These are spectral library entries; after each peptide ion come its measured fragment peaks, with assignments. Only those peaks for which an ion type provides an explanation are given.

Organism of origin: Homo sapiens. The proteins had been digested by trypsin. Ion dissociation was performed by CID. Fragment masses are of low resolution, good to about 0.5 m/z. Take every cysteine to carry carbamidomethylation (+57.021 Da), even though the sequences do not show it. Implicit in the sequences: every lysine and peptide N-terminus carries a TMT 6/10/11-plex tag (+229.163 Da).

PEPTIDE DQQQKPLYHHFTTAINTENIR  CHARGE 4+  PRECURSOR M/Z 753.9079
578.85	54	b10³⁺
627.86	59	b11³⁺
632.17	8	y5
709.08	26	y12²⁺
730.65	24	b8²⁺
799.13	100	b9²⁺
859.38	16	y7
860.38	9	y7 isotope
867.76	9	b10²⁺
890.25	8	y20³⁺
930.43	12	y8
931.45	8	y8 isotope
1031.47	15	y9
1032.51	8	y9 isotope
1132.53	30	y10
1133.52	18	y10 isotope
1279.62	14	y11
1280.60	9	y11 isotope
ID confidence: very strong

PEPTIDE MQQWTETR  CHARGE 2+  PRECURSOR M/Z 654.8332
276.17	53	y2
361.23	12	b1
489.34	14	b2
506.36	12	y4
617.31	20	b3
618.25	10	b3 isotope
646.08	61	precursor-H2O²⁺
803.39	22	b4
820.48	11	y6
948.41	20	y7
949.47	8	y7 isotope
1005.45	9	a6
1015.54	10	b6-H2O
1033.46	100	b6
1034.52	31	b6 isotope
1134.54	9	b7
ID confidence: very strong

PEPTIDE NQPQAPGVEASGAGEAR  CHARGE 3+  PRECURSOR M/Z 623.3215
246.16	9	y2
375.28	8	y3
384.92	35	b5²⁺
432.26	32	y4
433.32	12	y4 isotope
472.33	17	b2
503.32	17	y5
511.52	34	b8²⁺
551.00	93	y12²⁺
560.34	41	y6
576.00	19	b9²⁺
586.44	13	y13²⁺
611.56	44	b10²⁺
617.67	19	precursor-H2O³⁺
646.04	15	b11-H2O²⁺
647.22	33	y7
648.29	11	y7 isotope
655.07	37	b11²⁺
674.55	29	b12-H2O²⁺
683.49	11	b12²⁺
697.38	15	b4
718.60	41	y8 or b13²⁺
747.70	12	b14²⁺
768.44	100	b5
769.39	47	b5 isotope
847.52	33	y9 or b16²⁺
1021.50	7	b8
1100.49	17	y12
ID confidence: very strong

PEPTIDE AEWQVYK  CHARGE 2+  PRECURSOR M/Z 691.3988
273.26	11	a1
301.26	27	b1
376.30	51	y1
402.35	18	a2
430.27	79	b2
539.30	92	y2
540.35	15	y2 isotope
588.30	14	a3
598.37	9	b3-H2O
616.38	45	b3
638.36	62	y3
639.32	17	y3 isotope
682.62	67	precursor-H2O²⁺
716.38	16	a4
744.38	69	b4
745.35	22	b4 isotope
749.45	19	y4-NH3
766.45	47	y4
767.48	17	y4 isotope
815.43	12	a5
843.42	57	b5
844.45	19	b5 isotope
952.51	100	y5
953.49	23	y5 isotope
1006.47	37	b6
1007.58	16	b6 isotope
1081.53	34	y6
1082.55	17	y6 isotope
ID confidence: very strong